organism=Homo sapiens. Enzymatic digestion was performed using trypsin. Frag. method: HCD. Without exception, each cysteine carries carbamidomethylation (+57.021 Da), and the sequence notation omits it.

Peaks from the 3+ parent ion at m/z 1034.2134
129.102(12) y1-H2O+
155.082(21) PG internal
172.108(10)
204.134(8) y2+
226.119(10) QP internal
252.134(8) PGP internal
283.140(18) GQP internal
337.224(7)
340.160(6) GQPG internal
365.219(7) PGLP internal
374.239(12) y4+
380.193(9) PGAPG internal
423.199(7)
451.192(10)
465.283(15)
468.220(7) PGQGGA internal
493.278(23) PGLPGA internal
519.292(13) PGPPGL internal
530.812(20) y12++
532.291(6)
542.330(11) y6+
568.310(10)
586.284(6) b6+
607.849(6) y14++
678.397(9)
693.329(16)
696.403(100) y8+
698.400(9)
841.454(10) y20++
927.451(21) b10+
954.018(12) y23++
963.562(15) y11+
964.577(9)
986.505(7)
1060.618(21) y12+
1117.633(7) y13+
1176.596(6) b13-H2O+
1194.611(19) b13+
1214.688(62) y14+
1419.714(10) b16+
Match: GLKGDN[+0.9840]GVGQPGLPGAPGQGGAPGPPGLPGPAGLGK
Certainty: 0.90
Modified residues: deamidation on N6
Molecular formula: C136H218N40O43
Monoisotopic mass: 3099.6101 Da
Mass error: +2.7 ppm
From protein: Collagen alpha-2(VIII) chain (COL8A2, P25067)
Measured neutral mass: 3099.618 Da